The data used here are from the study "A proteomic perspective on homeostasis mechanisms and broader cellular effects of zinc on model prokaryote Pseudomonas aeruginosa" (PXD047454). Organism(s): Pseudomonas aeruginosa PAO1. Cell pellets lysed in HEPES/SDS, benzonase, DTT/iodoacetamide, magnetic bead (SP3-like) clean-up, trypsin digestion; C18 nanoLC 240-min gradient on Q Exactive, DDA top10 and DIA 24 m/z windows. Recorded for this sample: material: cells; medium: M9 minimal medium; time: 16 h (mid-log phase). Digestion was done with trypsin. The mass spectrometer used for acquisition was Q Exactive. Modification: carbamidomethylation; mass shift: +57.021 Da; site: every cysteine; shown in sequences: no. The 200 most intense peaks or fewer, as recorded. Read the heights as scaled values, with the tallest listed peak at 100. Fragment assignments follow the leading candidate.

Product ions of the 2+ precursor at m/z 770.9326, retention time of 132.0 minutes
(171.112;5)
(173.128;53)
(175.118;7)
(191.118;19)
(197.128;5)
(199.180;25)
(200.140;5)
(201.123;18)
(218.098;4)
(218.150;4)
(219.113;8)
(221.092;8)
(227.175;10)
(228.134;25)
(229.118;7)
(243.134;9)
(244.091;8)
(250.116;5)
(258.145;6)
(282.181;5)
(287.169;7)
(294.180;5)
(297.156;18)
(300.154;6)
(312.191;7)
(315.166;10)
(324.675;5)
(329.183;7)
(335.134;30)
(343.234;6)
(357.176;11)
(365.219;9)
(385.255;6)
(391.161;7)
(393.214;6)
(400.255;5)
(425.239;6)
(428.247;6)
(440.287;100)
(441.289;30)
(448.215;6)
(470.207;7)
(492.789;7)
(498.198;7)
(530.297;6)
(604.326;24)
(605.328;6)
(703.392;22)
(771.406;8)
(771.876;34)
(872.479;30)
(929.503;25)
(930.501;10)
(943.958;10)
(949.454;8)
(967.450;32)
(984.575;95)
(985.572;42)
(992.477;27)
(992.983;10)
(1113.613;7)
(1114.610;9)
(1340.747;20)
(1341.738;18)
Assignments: 173.13 [a_2], 201.12 [b_2], 228.13 [internal IGG], 258.15 [b_3], 282.18 [internal PAI], 287.17 [a_4], 297.16 [b_4-H2O], 300.15 [internal GLE], 315.17 [b_4], 329.18 [internal VTQ], 357.18 [internal QVE], 400.26 [a_5], 428.25 [b_5], 492.79 [y_9^2], 604.33 [y_5], 605.33 [y_5 iso1], 703.39 [y_6], 984.58 [y_9], 985.57 [y_9 iso1], 1113.61 [y_10], 1114.61 [y_10 iso1], 1340.75 [y_13]
Proposed sequence: SIGGLEPAIVTQVEK
ID confidence: 99%
Modifications: none | Formula: C68H117N17O23 | Monoisotopic mass: 1539.8508 Da | Precursor mass error: -0.1 ppm | Intensity explained: 41% | Bond coverage: 7 of 14 | Taxon: Pseudomonas aeruginosa | Measured neutral mass: 1539.851 Da | Stretches of unproven order: S1-I2, P7-I9, T11-K15
Likely co-fragmented peptide: YGNYIGGEFVPPVK (2+), giving 221.09 [b_2], 335.13 [b_3], 343.23 [y_3], 440.29 [y_4], 498.20 [b_4], 929.50 [y_9]